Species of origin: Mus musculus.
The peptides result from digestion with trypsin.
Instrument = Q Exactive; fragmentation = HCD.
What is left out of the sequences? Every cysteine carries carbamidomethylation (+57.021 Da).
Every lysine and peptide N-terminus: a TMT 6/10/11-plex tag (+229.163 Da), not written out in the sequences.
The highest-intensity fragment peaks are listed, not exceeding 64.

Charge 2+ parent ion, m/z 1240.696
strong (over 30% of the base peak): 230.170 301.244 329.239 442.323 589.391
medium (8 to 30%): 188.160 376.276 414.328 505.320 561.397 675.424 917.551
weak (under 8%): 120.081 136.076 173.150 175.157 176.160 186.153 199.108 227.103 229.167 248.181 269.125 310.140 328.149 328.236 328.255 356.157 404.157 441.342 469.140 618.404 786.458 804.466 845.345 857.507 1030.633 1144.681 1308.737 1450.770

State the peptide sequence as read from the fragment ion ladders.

Precursor at m/z 1240.696 and 2+, hence neutral mass 2479.377 Da.

y series, read from the C-terminus, beginning at water plus a proton (19.018):
y1 376.276: +357.258 = K(+229.16)
y2 505.320: +129.044 = E
y3 618.404: +113.084 = L/I
y4 675.424: +57.020 = G
y5 804.466: +129.042 = E
y6 917.551: +113.085 = L/I
y7 1030.633: +113.082 = L/I
y8 1144.681: +114.048 = N
Delta (MH+ - last y): 1335.70 = a gap that this step does not resolve

The b series is read from the N-terminus and starts from a proton (1.007):
b1 329.239: +328.232 = V with the terminal +229.16
b2 442.323: +113.084 = L/I
b3 589.391: +147.068 = F
b? 857.507: +268.116 = a gap (could be H + M, in either order)

Between the cleavages of b 857.507 and y 1144.681, by the precursor mass: 479.20 = a gap that this step does not resolve

These singly charged ions give only part of the sequence: VLF<gap 268.116><gap 479.20>NLLEGLEK. L = Leu or Ile.

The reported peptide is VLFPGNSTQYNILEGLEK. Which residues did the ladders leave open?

The gap of 268.116 is PGN, calculated 268.117.
The gap of 479.20 is STQY, calculated 479.202.
The whole peptide comes to 2479.373 Da, against 2479.377 measured.

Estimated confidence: high
Peaks accounted for: y_1 376.276 | y_2 505.320 | y_3 618.404 | y_4 675.424 | y_5 804.466 | y_6 917.551 | y_7 1030.633 | y_8 1144.681 | b_1 329.239 | b_2 442.323 | b_3 589.391 | b_6 857.507 | y_5-H2O 786.458 | a_1 301.244 | a_2 414.328 | a_3 561.397 | internal-PGN 269.125 | internal-PGNS 356.157 | immonium F 120.081 | immonium Y 136.076 | whole tag 230.170